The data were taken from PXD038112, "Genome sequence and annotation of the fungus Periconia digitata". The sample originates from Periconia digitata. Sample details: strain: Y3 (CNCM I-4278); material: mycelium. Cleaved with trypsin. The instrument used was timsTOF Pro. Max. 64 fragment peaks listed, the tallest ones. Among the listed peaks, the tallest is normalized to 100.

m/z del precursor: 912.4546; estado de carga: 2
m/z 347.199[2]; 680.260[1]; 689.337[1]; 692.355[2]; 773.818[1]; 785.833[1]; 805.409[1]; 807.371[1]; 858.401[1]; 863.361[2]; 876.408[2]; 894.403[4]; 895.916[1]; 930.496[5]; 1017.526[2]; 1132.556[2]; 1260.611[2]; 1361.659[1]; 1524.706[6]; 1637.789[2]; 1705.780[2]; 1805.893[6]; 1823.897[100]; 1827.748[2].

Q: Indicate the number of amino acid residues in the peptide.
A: Its length is 17 residues.

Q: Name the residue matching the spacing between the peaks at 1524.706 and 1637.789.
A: Gap 113.083: leucine or isoleucine (L/I), residue mass 113.084.

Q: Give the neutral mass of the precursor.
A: Subtract 1.00728 from the m/z and multiply the result by 2: 1822.895 Da.

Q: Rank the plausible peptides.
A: VSIYTQDSPSQSAITAR
How sure: very high, 99%
Next best: none

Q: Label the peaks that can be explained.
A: y3+ 347.199 | y9+ 930.496 | y10+ 1017.526 | y11+ 1132.556 | y12+ 1260.611 | y13+ 1361.659 | y14+ 1524.706 | y15+ 1637.789 | b6+ 692.355 | b7+ 807.371 | b8+ 894.403 | b8-H2O+ 876.408 | prec+ 1823.897

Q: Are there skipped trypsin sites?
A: No, none.

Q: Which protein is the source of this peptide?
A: AB hydrolase-1 domain-containing protein (PDIGIT_LOCUS2802, A0A9W4U6L7), residues 566 to 582.

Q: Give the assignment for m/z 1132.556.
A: The ion observed at m/z 1132.556 is y11+. It represents the last 11 residues (DSPSQSAITAR), charge 1+.

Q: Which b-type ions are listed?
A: b6, b7 and b8.